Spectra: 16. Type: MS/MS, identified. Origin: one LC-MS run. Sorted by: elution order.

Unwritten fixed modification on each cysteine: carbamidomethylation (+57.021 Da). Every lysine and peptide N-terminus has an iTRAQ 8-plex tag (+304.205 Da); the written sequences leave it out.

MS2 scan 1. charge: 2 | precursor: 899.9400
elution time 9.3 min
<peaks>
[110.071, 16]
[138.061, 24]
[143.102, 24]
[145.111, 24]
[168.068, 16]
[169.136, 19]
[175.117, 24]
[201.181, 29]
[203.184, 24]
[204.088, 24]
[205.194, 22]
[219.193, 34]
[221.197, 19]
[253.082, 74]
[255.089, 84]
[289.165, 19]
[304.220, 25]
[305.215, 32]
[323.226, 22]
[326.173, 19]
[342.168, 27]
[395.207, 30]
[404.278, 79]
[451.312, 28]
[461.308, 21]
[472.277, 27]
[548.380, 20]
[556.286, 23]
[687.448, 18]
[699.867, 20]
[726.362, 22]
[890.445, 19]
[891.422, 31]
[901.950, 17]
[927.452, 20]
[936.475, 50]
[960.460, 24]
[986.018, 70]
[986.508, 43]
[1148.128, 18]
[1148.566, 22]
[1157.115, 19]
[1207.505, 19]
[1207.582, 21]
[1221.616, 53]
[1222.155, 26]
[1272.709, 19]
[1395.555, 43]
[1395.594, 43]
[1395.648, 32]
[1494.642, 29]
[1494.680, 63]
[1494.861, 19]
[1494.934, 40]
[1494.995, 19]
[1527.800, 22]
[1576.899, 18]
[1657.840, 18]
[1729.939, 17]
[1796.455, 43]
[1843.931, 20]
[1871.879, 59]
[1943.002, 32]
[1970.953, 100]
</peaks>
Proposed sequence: VGMSCQGCVGAVNR [90%]
Fragment matches: 175.117 = y1 | 289.165 = y2 | 404.278 = b1 | 461.308 = b2 | 891.422 = precursor-NH3²⁺ | 960.460 = y9 | 1395.594 = y13

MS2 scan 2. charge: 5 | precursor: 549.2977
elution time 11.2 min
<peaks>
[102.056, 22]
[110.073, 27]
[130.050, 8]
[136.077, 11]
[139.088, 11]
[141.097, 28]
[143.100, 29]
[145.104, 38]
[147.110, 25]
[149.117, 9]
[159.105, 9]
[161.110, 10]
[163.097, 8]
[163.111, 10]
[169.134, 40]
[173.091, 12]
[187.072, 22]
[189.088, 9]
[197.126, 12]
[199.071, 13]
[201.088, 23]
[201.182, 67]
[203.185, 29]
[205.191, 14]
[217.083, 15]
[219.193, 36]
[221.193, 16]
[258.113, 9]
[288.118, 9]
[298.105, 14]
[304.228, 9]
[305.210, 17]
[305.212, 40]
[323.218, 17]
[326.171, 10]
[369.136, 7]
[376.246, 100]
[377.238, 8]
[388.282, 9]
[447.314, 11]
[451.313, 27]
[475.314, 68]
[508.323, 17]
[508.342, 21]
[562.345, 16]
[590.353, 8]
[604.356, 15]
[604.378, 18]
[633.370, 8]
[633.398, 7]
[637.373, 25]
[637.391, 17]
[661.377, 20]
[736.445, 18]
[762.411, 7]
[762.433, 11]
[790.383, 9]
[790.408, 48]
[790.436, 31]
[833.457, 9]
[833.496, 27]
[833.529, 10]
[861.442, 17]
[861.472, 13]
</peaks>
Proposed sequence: AVEGEAAESEAEKPVEGK [99%]
Fragment matches: 102.056 = imm(E) | 288.118 = internal-AES | 305.210 = whole tag | 326.171 = internal-PVE | 376.246 = b1 | 447.314 = a2 | 451.313 = y1 | 475.314 = b2 | 508.342 = y2 | 604.356 = b3 | 633.398 = y6²⁺ | 637.373 = y3 | 661.377 = b4 | 736.445 = y4 | 790.408 = b5 | 833.457 = a6 | 833.496 = y5 | 861.442 = b6

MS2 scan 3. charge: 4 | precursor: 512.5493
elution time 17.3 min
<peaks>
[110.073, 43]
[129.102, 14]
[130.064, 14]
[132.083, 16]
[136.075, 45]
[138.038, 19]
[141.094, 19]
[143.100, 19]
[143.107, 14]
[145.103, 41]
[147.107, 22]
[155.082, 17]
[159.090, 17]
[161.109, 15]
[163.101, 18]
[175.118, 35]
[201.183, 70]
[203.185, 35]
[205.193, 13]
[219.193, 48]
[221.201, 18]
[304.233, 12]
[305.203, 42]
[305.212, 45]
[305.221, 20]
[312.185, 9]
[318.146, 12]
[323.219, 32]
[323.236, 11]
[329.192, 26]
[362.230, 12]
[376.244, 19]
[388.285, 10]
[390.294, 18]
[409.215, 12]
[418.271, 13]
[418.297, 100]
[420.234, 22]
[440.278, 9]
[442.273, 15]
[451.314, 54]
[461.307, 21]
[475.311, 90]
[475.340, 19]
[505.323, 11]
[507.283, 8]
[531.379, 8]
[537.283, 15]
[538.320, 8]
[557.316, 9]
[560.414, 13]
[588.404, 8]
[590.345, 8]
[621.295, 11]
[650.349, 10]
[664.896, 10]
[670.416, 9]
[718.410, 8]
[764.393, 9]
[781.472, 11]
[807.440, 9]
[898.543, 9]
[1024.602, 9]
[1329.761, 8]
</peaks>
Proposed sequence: IGIMPGYIHKPGR [98%]
Fragment matches: 110.073 = imm(H) | 136.075 = imm(Y) | 175.118 = y1 | 305.212 = whole tag | 318.146 = internal-PGY | 329.192 = y3 | 390.294 = a1 | 418.297 = b1 | 475.311 = b2 | 560.414 = a3 | 588.404 = b3 | 664.896 = y9²⁺ | 898.543 = y5

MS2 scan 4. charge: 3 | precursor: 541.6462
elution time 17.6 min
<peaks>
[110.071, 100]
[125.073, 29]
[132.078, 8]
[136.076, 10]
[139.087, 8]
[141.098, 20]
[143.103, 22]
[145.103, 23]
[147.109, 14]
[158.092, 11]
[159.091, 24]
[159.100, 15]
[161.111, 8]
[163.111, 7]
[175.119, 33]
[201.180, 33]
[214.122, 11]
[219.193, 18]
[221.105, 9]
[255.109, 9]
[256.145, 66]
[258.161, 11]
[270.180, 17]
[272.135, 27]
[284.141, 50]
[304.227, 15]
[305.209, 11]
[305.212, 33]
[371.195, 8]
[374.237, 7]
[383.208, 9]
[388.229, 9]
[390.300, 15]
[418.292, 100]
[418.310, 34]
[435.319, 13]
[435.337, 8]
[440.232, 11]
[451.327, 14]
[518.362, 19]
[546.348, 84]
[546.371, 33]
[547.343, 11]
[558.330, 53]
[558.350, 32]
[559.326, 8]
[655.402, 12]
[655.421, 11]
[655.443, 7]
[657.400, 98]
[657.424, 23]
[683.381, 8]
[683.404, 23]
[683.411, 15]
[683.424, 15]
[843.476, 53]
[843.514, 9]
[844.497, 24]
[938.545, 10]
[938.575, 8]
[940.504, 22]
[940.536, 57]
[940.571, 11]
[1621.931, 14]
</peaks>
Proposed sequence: LQHPWVGIVNR [99%]
Fragment matches: 110.071 = imm(H) | 158.092 = y1-NH3 | 159.091 = imm(W) | 175.119 = y1 | 270.180 = internal-VGI | 272.135 = y2-NH3 | 305.212 = whole tag | 371.195 = y3-NH3 | 388.229 = y3 | 390.300 = a1 | 418.292 = b1 | 518.362 = a2 | 546.348 = b2 | 558.330 = y5 | 655.421 = a3 | 657.400 = y6 | 683.411 = b3 | 843.476 = y7 | 940.536 = y8

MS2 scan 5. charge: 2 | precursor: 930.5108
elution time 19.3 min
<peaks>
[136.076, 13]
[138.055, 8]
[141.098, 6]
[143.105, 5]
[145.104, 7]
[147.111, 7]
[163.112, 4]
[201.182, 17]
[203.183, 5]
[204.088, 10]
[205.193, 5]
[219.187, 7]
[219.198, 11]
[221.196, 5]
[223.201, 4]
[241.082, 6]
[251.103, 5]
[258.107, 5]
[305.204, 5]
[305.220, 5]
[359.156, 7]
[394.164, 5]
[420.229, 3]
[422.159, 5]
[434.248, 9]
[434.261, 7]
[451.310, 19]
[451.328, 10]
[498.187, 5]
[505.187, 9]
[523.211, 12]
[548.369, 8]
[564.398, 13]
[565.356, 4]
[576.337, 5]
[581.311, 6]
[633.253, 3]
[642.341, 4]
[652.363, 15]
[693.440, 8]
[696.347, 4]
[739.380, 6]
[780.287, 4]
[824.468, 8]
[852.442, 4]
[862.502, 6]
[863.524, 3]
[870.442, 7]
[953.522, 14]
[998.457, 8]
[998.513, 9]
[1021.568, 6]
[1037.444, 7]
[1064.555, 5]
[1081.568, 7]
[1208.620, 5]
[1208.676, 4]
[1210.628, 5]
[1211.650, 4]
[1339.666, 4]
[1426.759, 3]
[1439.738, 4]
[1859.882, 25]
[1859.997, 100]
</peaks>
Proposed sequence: EFASMQPLSNK [90%]
Fragment matches: 434.261 = b1 | 451.310 = y1 | 565.356 = y2 | 581.311 = b2 | 652.363 = b3 | 739.380 = b4 | 870.442 = b5 | 1208.620 = b8 | 1208.676 = y8 | 1426.759 = y10 | 1859.997 = precursor

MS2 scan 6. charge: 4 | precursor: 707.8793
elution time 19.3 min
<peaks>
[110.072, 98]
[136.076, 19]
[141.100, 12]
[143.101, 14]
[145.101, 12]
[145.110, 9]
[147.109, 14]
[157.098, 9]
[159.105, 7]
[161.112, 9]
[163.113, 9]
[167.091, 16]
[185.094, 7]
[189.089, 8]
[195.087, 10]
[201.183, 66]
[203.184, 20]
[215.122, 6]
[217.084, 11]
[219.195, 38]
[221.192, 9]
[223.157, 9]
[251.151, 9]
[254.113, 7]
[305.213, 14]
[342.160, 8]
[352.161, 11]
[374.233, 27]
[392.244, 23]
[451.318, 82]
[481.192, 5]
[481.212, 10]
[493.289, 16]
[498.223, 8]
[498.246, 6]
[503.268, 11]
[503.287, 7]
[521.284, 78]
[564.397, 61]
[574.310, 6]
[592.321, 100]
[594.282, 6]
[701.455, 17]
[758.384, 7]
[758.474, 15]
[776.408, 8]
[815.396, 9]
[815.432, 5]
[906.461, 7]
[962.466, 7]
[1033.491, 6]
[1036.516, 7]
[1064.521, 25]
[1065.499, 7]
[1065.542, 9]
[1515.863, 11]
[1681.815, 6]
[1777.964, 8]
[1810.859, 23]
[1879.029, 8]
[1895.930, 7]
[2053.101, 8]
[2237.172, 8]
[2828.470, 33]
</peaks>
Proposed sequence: SEAPSSSTYVPRDEIFGHLK [99%]
Fragment matches: 110.072 = imm(H) | 136.076 = imm(Y) | 167.091 = internal-GH-CO | 195.087 = internal-GH | 251.151 = internal-HL | 305.213 = whole tag | 392.244 = b1 | 451.318 = y1 | 493.289 = a2 | 503.268 = b2-H2O | 521.284 = b2 | 564.397 = y2 | 574.310 = b3-H2O | 592.321 = b3 | 701.455 = y3 | 758.384 = b5-H2O | 758.474 = y4 | 776.408 = b5 | 962.466 = b15²⁺ | 1033.491 = b8-H2O | 1064.521 = b17²⁺ | 1515.863 = y10 | 1681.815 = b13 | 1777.964 = y12 | 1810.859 = b14 | 1879.029 = y13 | 2053.101 = y15 | 2237.172 = y17 | 2828.470 = precursor

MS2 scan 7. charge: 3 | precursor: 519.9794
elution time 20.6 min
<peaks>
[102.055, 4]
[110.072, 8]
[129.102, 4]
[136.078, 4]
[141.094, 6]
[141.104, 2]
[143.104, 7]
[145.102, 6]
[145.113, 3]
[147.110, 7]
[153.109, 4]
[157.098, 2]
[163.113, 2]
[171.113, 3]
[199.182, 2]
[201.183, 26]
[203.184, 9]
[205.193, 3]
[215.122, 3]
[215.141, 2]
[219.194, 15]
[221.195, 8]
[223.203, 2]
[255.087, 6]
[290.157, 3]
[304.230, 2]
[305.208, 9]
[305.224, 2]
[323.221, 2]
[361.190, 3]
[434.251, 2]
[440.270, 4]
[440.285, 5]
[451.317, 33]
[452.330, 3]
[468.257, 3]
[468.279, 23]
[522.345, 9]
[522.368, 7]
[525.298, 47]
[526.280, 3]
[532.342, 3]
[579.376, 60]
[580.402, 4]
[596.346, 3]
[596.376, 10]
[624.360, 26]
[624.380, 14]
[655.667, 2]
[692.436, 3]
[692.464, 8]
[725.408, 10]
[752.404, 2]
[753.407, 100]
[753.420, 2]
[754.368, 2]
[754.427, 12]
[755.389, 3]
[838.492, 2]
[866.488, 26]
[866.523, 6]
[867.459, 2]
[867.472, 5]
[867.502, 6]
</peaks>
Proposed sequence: YGVELIGAK [99%]
Fragment matches: 102.055 = imm(E) | 129.102 = internal-GV-CO | 136.078 = imm(Y) | 157.098 = internal-GV | 171.113 = internal-IG | 440.285 = a1 | 451.317 = y1 | 468.279 = b1 | 525.298 = b2 | 579.376 = y3 | 596.376 = a3 | 624.360 = b3 | 692.464 = y4 | 725.408 = a4 | 753.407 = b4 | 838.492 = a5 | 866.488 = b5

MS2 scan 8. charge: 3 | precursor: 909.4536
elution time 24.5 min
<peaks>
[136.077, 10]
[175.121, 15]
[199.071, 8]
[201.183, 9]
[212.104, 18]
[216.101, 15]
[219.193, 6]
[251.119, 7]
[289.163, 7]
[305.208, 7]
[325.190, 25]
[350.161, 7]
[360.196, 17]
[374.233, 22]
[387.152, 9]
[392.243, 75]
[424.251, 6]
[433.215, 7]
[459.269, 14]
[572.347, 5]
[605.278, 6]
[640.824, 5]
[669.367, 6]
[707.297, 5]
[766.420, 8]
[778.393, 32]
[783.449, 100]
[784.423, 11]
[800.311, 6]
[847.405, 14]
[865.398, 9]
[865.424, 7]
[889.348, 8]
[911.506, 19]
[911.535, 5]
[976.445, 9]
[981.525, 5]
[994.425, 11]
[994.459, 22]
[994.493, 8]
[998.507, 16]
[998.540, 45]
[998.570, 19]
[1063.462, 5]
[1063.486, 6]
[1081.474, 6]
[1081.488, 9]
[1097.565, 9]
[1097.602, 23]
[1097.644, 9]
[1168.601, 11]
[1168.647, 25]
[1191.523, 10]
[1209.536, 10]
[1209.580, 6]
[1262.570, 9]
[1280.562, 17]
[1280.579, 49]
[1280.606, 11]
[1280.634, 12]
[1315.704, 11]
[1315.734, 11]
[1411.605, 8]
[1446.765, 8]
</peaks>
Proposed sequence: SPSSDSESQAMFAVSQPNLVANR [99%]
Fragment matches: 175.121 = y1 | 212.104 = internal-PN | 289.163 = y2 | 360.196 = y3 | 387.152 = internal-PSSD | 392.243 = b1 | 459.269 = y4 | 572.347 = y5 | 669.367 = y6-NH3 | 766.420 = y7-NH3 | 778.393 = b5 | 783.449 = y7 | 847.405 = b6-H2O | 865.424 = b6 | 911.506 = y8 | 976.445 = b7-H2O | 981.525 = y9-NH3 | 994.459 = b7 | 998.540 = y9 | 1063.486 = b8-H2O | 1081.488 = b8 | 1097.602 = y10 | 1168.647 = y11 | 1191.523 = b9-H2O | 1209.536 = b9 | 1262.570 = b10-H2O | 1280.579 = b10 | 1315.704 = y12 | 1411.605 = b11 | 1446.765 = y13

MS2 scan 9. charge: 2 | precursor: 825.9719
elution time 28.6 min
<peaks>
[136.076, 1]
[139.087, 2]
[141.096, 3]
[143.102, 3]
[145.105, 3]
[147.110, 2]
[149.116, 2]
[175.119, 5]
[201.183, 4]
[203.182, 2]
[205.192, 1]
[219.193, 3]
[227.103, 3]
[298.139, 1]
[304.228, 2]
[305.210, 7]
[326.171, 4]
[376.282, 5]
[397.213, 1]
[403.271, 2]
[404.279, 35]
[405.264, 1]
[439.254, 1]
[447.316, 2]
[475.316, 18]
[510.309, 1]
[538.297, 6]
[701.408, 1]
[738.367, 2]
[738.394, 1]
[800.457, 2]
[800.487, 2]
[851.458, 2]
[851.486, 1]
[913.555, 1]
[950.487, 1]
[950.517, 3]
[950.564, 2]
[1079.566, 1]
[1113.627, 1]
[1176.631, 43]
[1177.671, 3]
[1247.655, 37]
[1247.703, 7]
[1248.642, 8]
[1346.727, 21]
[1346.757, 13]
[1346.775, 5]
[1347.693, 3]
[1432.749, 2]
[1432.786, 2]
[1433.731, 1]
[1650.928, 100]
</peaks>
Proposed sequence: VAPEVIAEYTVR [99%]
Fragment matches: 136.076 = imm(Y) | 175.119 = y1 | 227.103 = internal-PE | 298.139 = internal-APE | 305.210 = whole tag | 326.171 = internal-PEV | 376.282 = a1 | 404.279 = b1 | 439.254 = internal-PEVI | 447.316 = a2 | 475.316 = b2 | 538.297 = y4 | 701.408 = b4 | 738.367 = y6 | 800.487 = b5 | 851.458 = y7 | 913.555 = b6 | 950.517 = y8 | 1079.566 = y9 | 1113.627 = b8 | 1176.631 = y10 | 1247.655 = y11 | 1650.928 = precursor

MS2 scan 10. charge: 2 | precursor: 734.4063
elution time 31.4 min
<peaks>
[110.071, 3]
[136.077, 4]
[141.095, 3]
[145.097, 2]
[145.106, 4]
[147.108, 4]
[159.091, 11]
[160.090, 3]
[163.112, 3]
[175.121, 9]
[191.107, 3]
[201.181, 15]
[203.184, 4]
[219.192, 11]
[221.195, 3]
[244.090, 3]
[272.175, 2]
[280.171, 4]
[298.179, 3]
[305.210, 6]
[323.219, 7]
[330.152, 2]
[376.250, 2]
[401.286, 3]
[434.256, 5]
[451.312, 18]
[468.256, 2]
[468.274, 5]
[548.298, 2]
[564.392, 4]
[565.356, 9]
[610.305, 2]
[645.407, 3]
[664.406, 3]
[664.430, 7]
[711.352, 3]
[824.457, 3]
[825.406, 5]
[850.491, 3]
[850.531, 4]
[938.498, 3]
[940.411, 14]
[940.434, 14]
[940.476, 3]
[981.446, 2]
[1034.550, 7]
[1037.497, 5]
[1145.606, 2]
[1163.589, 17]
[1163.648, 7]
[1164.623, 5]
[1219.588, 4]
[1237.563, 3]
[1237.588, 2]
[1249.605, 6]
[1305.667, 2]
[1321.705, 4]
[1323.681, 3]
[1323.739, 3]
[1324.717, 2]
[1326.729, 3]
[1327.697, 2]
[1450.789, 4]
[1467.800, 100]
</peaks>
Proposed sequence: ENYINELIR [90%]
Fragment matches: 136.077 = imm(Y) | 175.121 = y1 | 401.286 = y3 | 434.256 = b1 | 548.298 = b2 | 711.352 = b3 | 824.457 = b4 | 938.498 = b5 | 1034.550 = y8 | 1163.589 = b7-NH3

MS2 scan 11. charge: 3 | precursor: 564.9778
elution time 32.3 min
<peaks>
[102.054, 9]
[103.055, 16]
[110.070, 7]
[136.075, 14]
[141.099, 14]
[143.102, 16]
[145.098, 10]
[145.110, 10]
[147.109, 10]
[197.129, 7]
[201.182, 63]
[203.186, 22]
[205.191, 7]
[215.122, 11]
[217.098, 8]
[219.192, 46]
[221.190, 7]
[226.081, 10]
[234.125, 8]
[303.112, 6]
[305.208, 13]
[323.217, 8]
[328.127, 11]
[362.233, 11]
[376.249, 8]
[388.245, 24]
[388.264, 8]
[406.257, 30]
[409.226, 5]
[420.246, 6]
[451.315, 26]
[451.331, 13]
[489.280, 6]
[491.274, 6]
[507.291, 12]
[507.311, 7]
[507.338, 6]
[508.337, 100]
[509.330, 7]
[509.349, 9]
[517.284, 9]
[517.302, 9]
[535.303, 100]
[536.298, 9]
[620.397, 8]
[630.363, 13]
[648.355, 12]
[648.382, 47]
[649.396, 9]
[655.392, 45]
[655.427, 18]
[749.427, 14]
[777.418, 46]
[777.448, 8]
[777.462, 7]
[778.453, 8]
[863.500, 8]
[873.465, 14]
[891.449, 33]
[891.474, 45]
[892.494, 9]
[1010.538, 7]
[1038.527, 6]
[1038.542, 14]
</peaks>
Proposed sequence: TELENFFGK [99%]
Fragment matches: 102.054 = imm(E) | 305.208 = whole tag | 406.257 = b1 | 451.315 = y1 | 507.311 = a2 | 508.337 = y2 | 517.284 = b2-H2O | 535.303 = b2 | 620.397 = a3 | 630.363 = b3-H2O | 648.382 = b3 | 655.392 = y3 | 749.427 = a4 | 777.418 = b4 | 873.465 = b5-H2O | 891.474 = b5 | 1010.538 = a6 | 1038.542 = b6

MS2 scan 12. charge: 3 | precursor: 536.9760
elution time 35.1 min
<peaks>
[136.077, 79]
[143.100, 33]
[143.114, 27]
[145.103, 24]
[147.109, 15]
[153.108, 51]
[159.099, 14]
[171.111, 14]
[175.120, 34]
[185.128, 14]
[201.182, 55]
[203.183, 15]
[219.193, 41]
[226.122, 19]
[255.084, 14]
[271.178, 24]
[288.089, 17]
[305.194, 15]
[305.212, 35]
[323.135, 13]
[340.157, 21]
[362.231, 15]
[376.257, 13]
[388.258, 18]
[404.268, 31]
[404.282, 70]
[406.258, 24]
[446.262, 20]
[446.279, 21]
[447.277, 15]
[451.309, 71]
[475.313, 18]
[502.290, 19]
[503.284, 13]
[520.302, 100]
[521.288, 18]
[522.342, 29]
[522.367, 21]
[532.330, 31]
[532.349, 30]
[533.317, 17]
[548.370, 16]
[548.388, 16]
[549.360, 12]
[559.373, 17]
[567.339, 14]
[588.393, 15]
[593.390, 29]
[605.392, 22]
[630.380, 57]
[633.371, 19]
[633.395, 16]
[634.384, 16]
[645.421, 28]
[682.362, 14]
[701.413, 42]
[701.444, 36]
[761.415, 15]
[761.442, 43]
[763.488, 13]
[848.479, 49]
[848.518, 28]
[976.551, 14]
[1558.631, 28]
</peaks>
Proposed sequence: TNLQFAALSALR [98%]
Fragment matches: 175.120 = y1 | 271.178 = y2-NH3 | 305.212 = whole tag | 406.258 = b1 | 446.279 = y4 | 502.290 = b2-H2O | 503.284 = b2-NH3 | 520.302 = b2 | 605.392 = a3 | 633.395 = b3 | 701.444 = y7 | 761.442 = b4 | 976.551 = y9

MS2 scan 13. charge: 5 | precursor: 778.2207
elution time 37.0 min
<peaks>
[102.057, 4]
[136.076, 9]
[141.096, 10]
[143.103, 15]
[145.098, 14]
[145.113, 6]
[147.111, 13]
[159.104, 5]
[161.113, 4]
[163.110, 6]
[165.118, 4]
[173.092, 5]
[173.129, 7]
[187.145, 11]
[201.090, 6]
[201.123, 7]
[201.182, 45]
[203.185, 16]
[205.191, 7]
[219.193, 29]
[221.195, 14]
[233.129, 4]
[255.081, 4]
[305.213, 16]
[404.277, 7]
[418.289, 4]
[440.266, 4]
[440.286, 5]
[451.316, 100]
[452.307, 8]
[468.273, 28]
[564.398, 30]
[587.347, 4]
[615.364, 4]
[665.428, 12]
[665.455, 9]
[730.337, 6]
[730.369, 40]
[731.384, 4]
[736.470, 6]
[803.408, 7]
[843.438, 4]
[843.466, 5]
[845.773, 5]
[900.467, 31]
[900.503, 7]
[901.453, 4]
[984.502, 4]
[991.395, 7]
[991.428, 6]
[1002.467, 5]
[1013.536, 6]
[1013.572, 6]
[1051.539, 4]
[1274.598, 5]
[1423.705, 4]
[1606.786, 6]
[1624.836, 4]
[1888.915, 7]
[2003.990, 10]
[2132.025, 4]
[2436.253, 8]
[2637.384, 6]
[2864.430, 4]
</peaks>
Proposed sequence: YFDLGLPYRDQTDDKVTVESAEATLK [99%]
Fragment matches: 136.076 = imm(Y) | 145.098 = internal-AT-CO | 173.092 = internal-AT | 173.129 = internal-VT-CO | 201.123 = internal-VT | 305.213 = whole tag | 440.286 = a1 | 451.316 = y1 | 468.273 = b1 | 564.398 = y2 | 587.347 = a2 | 665.455 = y3 | 730.369 = b3 | 736.470 = y4 | 843.466 = b4 | 845.773 = b16³⁺ | 900.467 = b5 | 984.502 = b20³⁺ | 1002.467 = b14²⁺ | 1013.572 = b6 | 1888.915 = b13 | 2003.990 = b14 | 2436.253 = b15 | 2864.430 = b19

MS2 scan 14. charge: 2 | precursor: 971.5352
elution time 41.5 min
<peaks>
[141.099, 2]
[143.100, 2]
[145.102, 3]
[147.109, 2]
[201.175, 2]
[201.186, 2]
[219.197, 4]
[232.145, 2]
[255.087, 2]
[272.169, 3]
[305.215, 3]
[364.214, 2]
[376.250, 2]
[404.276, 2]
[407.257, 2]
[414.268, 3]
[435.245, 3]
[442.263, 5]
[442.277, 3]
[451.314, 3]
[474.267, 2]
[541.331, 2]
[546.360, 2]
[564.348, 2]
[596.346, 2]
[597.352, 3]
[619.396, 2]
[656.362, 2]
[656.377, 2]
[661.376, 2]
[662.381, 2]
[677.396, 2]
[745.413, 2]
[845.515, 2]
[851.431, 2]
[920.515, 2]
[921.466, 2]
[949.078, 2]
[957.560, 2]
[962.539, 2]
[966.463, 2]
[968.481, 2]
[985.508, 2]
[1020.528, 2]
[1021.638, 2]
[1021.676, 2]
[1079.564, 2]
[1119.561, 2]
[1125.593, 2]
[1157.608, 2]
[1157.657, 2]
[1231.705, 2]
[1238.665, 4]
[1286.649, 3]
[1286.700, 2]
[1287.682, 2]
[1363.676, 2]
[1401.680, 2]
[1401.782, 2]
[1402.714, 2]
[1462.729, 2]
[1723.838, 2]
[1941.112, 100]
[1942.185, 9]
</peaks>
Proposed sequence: HVDEAELVSALLEGR [90%]
Fragment matches: 232.145 = y2 | 305.215 = whole tag | 364.214 = y7-H2O²⁺ | 442.277 = b1 | 474.267 = y4 | 541.331 = b2 | 656.362 = b3 | 745.413 = y7 | 957.560 = y9 | 962.539 = precursor-H2O²⁺ | 985.508 = b6 | 1157.657 = y11 | 1286.700 = y12

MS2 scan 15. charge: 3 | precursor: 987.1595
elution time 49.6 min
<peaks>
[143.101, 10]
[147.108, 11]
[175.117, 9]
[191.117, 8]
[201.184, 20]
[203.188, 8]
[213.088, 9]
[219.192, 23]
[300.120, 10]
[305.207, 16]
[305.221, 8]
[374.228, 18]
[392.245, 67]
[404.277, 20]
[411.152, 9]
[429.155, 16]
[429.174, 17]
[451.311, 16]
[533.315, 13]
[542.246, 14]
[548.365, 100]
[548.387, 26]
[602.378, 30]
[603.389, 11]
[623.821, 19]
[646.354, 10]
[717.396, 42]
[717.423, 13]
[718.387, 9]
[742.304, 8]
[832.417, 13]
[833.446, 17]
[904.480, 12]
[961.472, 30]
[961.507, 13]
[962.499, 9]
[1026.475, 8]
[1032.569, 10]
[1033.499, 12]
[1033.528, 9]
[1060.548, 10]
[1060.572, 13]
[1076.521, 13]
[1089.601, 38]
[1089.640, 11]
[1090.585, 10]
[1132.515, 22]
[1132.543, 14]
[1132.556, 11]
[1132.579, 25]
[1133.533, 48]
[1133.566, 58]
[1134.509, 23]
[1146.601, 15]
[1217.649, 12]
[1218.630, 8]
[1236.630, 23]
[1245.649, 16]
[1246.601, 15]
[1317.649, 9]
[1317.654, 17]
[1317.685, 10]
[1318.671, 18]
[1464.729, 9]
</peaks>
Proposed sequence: VENQEGVANFDEILANSDAFM[Oxidation]VAR [90%]
Fragment matches: 175.117 = y1 | 305.207 = whole tag | 404.277 = b1 | 533.315 = b2 | 904.480 = b5 | 961.472 = b6 | 1026.475 = y9 | 1033.499 = y10-CH4SO | 1060.548 = b7 | 1245.649 = b9

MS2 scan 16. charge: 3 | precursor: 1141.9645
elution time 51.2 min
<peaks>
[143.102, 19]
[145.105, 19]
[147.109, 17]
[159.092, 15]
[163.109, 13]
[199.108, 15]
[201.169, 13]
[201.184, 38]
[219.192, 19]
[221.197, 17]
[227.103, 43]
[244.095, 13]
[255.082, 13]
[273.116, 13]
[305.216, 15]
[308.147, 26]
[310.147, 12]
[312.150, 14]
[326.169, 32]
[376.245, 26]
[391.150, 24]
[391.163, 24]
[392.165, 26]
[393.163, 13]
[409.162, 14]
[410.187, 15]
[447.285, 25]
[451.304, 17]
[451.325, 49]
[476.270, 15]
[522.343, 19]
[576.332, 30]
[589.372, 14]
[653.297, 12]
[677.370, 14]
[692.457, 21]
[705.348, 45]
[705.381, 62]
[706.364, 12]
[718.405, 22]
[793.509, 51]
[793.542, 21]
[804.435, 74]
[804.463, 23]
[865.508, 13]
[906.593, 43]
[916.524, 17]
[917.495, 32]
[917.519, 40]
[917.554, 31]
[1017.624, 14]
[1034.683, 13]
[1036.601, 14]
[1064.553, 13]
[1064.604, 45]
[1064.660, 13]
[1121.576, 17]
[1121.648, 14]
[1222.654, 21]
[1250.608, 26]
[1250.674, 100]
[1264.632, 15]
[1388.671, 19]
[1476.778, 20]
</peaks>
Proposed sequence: AAEEVIFGEPEVTTGAAGDLQQITGLAK [90%]
Fragment matches: 199.108 = internal-EP-CO | 227.103 = internal-EP | 244.095 = internal-AGD | 326.169 = internal-PEV | 376.245 = b1 | 447.285 = b2 | 451.325 = y1 | 576.332 = b3 | 692.457 = y4 | 705.381 = b4 | 793.509 = y5 | 804.435 = b5 | 865.508 = y15-H2O²⁺ | 906.593 = y6 | 916.524 = y16-NH3²⁺ | 917.519 = b6 | 1017.624 = y7-NH3 | 1036.601 = a7 | 1064.604 = b7 | 1250.674 = b9 | 1476.778 = b11

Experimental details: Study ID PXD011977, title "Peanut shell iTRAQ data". The origin of the sample is Arachis hypogaea. Recorded for this sample: run type: fraction series; material: shell; extract: high-pH reversed-phase peptide fraction; itraq channels: mixed treatment conditions. The protein sample was treated with trypsin for digestion. Recorded on TripleTOF 5600.